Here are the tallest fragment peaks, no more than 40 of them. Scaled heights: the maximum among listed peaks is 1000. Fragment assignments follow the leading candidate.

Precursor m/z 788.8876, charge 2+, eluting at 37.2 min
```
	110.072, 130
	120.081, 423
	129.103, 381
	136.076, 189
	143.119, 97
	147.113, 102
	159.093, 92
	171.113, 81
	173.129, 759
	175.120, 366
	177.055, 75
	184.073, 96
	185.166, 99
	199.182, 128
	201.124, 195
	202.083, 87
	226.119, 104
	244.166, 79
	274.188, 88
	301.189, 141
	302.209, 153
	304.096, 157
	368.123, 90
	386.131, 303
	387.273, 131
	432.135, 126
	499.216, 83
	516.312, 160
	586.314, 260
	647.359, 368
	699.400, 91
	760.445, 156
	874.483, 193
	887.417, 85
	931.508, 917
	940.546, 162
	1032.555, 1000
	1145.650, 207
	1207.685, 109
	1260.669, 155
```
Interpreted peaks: 175.120 (y1 +R); 274.188 (y2 +V); 387.273 (y3 +I); 516.312 (y4 +E); 647.359 (y5 +M); 760.445 (y6 +I); 874.483 (y7 +N); 931.508 (y8 +G); 1032.555 (y9 +T); 1145.650 (y10 +L); 1260.669 (y11 +S[Formyl]); 432.135 (b4); 184.073 (internal-SN-18); 202.083 (internal-SN)
Best match: DSNS[Formyl]LTGNIMEIVR
Estimated probability: 85%
Runners-up: something unlisted - 15%
PTMs: formylation on S4
Chemical formula: C64H109N19O25S
Bonds covered: 11 of 13
Residues whose order the peaks leave open: D1-N3

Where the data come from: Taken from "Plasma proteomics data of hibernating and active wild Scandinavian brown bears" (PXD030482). Sample origin: Ursus arctos arctos. The sample: material: blood plasma (EDTA); extract: 50K MWCO filter permeate. Enzyme used for proteolysis: trypsin. Spectra were recorded on Q Exactive HF using HCD fragmentation.